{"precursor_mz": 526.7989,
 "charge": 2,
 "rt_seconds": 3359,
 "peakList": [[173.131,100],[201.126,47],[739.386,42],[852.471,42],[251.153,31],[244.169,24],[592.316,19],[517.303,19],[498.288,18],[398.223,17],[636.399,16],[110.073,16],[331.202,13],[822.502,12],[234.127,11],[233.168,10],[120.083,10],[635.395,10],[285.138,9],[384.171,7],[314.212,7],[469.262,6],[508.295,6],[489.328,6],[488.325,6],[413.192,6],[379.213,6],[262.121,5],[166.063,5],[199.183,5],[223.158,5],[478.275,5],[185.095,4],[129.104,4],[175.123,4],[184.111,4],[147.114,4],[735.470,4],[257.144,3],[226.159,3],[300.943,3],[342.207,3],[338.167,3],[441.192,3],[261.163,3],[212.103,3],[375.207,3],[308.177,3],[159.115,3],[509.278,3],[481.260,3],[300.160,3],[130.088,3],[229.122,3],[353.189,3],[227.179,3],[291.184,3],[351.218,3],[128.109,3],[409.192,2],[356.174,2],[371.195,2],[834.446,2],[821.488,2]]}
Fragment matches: 147.114 -> y1 +K | 244.169 -> y2 +P | 331.202 -> y3 +S | 478.275 -> y4 +F | 592.316 -> y5 +N | 739.386 -> y6 +F | 852.471 -> y7 +L | 201.126 -> b2 +SL | 314.212 -> b3 +L | 129.104 -> y1-H2O | 130.088 -> y1-NH3 | 226.159 -> y2-H2O | 173.131 -> a2 | 185.095 -> SP internal | 199.183 -> LL-CO internal | 227.179 -> LL internal | 233.168 -> LF-CO internal | 234.127 -> FN-CO internal | 261.163 -> LF internal | 262.121 -> FN internal | 375.207 -> LFN internal | 409.192 -> FNF internal | 120.083 -> Imm-F
Candidates: {"SLLFNFSPK": "99%"}
Modifications: none
Formula: C51H77N11O13
Backbone bonds with an ion: 7 of 8
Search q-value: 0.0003

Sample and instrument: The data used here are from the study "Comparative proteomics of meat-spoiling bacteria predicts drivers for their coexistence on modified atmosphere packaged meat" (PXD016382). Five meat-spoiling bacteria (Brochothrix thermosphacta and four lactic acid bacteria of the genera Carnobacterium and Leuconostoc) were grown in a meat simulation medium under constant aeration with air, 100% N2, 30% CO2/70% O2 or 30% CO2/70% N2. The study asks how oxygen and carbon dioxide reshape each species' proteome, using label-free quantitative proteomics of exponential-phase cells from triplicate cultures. The sample: material: bacterial cells; medium: meat simulation medium; time: exponential growth phase. Digestion was done with trypsin. Fragmentation: HCD; instrument: Q Exactive HF-X.